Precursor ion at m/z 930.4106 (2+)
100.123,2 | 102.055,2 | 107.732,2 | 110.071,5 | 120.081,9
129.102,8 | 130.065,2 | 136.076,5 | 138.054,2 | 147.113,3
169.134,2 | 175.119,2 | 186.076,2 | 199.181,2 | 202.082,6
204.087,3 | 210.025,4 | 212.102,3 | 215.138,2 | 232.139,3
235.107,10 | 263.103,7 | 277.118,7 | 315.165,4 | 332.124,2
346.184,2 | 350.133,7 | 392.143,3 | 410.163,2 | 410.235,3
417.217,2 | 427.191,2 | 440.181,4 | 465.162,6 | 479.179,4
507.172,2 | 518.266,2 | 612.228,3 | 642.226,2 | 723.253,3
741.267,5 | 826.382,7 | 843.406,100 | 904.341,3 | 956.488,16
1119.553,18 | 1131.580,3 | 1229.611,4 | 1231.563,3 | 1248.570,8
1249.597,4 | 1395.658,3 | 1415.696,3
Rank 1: DFSDFEYIPNNTANGR (near certain, 99%)
PTMs: none; Precursor error: -3.0 ppm; Intensity explained: 75%; Observed mass: 1858.807 Da
What each peak is: 175.119 is y1; 232.139 is y2; 346.184 is y3; 417.217 is y4; 518.266 is y5; 843.406 is y8; 956.488 is y9; 1119.553 is y10; 1395.658 is y12; 263.103 is b2; 350.133 is b3; 465.162 is b4; 612.228 is b5; 741.267 is b6; 904.341 is b7; 826.382 is y8-NH3; 1231.563 is y11-NH3; 332.124 is b3-H2O; 723.253 is b6-H2O; 235.107 is a2; 212.102 is internal PN; 277.118 is internal FE; 392.143 is internal DFE; 427.191 is internal PNNT; 440.181 is internal FEY; 479.179 is internal SDFE; 102.055 is E immonium; 120.081 is F immonium; 136.076 is Y immonium

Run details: Organism: Dreissena rostriformis bugensis. Sample details: material: digestive gland. Peptides were generated by digestion with trypsin. The data come from Q Exactive HF-X.